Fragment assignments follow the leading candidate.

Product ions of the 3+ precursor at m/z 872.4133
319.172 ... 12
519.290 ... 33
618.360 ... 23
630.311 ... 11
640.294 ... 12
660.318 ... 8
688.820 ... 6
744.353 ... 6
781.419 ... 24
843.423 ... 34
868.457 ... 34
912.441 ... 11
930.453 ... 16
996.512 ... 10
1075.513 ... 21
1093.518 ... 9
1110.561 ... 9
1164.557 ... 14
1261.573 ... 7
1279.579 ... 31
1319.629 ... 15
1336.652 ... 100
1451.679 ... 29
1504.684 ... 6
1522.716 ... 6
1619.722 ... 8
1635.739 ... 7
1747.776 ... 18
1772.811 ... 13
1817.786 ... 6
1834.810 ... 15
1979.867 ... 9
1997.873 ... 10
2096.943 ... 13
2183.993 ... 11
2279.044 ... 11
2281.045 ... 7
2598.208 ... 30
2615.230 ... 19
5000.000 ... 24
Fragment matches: 319.172 (y3+ +SGR) | 519.290 (y5+ +SI) | 618.360 (y6+ +V) | 781.419 (y7+ +Y) | 868.457 (y8+ +S) | 996.512 (y9+ +Q) | 1110.561 (y10+ +N) | 1336.652 (y12+ +PE) | 1451.679 (y13+ +D) | 1522.716 (y14+ +A) | 1772.811 (y16+ +SY) | 630.311 (b6+) | 744.353 (b7+ +N) | 843.423 (b8+ +V) | 930.453 (b9+ +S) | 1093.518 (b10+ +Y) | 1164.557 (b11+ +A) | 1279.579 (b12+ +D) | 640.294 (b12++) | 688.820 (b13++ +P) | 1619.722 (b15+ +EN) | 1747.776 (b16+ +Q) | 1834.810 (b17+ +S) | 1997.873 (b18+ +Y) | 2096.943 (b19+ +V) | 2183.993 (b20+ +S) | 1319.629 (y12-NH3+) | 660.318 (y12-NH3++) | 912.441 (b9-H2O+) | 1075.513 (b10-H2O+) | 1261.573 (b12-H2O+) | 1817.786 (b17-NH3+) | 1979.867 (b18-H2O+) | 2279.044 (b21-H2O+) | 2615.230 (p+)
Best match: KGSEEVNVSYADPENQSYVSISGR
Confidence in the match: 99%
Modifications: none; Precursor error: +1.3 ppm; Backbone bonds with an ion: 16 of 23; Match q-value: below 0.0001; Measured neutral mass: 2614.218 Da; Order not fixed by the main ion series: K1-V6, S22-R24

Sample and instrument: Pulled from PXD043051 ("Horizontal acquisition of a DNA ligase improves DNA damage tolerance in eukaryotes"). Sampled organism(s): Adineta vaga. Conditions of this sample: material: whole animal soluble protein extract. Enzyme: trypsin. Run on timsTOF Pro.